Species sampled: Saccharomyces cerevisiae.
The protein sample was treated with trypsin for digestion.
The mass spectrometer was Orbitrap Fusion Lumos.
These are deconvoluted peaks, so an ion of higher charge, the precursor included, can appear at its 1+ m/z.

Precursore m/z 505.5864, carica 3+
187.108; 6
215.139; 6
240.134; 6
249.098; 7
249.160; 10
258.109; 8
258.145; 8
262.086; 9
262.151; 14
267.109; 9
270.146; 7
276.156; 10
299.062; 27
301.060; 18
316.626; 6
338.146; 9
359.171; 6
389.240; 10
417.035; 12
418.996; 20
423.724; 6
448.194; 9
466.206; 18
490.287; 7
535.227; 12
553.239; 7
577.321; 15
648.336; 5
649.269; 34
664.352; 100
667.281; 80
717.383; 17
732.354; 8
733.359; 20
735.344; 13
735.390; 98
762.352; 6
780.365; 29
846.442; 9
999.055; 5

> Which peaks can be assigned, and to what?
y2 276.156; y3 389.240; y4 490.287; y5 577.321; y6 664.352; y7 735.390; b2 267.109; b3 338.146; b4 466.206; b5 553.239; b6 667.281; b7 780.365; y2-H2O 258.145; y7-H2O 717.383; b2-H2O 249.098; b4-H2O 448.194; b5-H2O 535.227; b6-H2O 649.269; b7-H2O 762.352; TI internal 215.139

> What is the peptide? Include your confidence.
EHAQSNIASSTIEK
Conf.: confident, 99%

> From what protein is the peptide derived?
Ribosome biogenesis protein MAK21 (MAK21, Q12176), residues 141 to 154.

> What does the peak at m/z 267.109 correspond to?
m/z 267.109 is labelled b2, which refers to the first 2 residues (EH), charge 1+.

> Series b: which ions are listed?
b2, b3, b4, b5, b6 and b7.